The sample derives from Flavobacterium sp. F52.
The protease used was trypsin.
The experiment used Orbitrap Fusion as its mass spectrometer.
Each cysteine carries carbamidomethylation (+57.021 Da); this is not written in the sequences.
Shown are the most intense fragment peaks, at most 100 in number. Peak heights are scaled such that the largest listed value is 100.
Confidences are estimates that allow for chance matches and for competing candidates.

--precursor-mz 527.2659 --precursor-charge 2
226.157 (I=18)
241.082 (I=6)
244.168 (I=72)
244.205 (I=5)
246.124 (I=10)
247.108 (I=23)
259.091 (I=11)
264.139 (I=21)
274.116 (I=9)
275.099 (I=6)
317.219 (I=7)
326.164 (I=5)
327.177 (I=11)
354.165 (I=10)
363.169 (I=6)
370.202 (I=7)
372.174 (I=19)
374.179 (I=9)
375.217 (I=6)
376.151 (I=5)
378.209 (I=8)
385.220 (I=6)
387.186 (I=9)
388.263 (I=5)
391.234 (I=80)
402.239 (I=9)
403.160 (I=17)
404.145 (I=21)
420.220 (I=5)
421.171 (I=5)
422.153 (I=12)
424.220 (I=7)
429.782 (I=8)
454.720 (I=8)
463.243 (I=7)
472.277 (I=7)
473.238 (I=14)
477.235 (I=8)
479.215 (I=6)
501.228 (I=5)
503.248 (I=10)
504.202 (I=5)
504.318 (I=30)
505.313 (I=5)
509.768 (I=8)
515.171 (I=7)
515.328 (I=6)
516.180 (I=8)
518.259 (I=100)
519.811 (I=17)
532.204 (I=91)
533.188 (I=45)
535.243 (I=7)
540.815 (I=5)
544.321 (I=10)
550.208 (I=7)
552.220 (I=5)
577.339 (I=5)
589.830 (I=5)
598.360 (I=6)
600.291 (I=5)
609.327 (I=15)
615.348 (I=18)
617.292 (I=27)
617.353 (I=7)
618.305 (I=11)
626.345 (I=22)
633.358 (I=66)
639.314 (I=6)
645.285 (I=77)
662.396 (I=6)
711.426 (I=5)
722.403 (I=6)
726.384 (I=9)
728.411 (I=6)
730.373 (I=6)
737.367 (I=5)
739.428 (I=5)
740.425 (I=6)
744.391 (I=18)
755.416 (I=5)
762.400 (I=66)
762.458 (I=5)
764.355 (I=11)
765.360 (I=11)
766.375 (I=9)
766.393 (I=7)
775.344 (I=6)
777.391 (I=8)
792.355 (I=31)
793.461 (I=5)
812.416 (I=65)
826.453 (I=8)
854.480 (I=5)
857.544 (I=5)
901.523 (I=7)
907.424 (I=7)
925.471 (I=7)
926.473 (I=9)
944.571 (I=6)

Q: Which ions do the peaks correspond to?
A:
226.157,y2-H2O
241.082,internal EE-H2O
244.168,y2
259.091,internal EE
264.139,a2
274.116,b2-H2O
275.099,b2-NH3
354.165,internal EEI-H2O
372.174,internal EEI
391.234,y3
403.160,b3-H2O
404.145,b3-NH3
421.171,b3
422.153,internal YEE
454.720,y7-NH3 2+
463.243,y7 2+
504.318,y4
518.259,prec-H2O 2+
532.204,b4-H2O
533.188,b4-NH3
535.243,internal YEEI
550.208,b4
615.348,y5-H2O
633.358,y5
645.285,b5-H2O
744.391,y6-H2O
762.400,y6
792.355,b6-H2O
907.424,b7
925.471,y7

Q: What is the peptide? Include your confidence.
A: QYEEIFPK
Match probability: 99%